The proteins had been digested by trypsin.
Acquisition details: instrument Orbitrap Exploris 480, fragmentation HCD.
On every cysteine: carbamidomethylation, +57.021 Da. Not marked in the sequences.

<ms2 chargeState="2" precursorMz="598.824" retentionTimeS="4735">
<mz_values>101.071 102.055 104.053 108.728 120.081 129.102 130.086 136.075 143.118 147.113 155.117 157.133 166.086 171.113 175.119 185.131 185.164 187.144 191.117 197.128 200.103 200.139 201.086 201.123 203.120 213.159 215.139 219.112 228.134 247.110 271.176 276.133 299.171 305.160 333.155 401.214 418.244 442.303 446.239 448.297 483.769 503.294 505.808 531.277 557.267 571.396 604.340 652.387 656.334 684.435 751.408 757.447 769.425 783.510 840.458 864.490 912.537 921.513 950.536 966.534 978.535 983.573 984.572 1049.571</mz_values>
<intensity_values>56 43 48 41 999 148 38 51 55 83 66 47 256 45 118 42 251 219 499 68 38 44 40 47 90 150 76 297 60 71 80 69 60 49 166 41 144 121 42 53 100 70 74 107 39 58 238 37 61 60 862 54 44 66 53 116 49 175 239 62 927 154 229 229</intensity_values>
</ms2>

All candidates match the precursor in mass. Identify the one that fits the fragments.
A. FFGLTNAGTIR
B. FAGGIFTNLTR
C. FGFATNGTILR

The peptide is FAGGIFTNLTR (B).

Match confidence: firm, 99%
Peak assignments: {"imm. F": 120.081, "y9": 978.535, "y6": 751.408, "a2": 191.117, "b2": 219.112, "y5": 604.340, "y10": 1049.571, "LT-28 internal": 187.144, "y8": 921.513, "b4": 333.155, "a5": 418.244, "y1": 175.119, "y7": 864.490, "LT internal": 215.139, "y4": 503.294, "b3": 276.133, "LT-18 internal": 197.128, "NL internal": 228.134, "AGGI internal": 299.171, "GI-28 internal": 143.118, "a4": 305.160, "GI internal": 171.113, "NL-28 internal": 200.139, "b5": 446.239}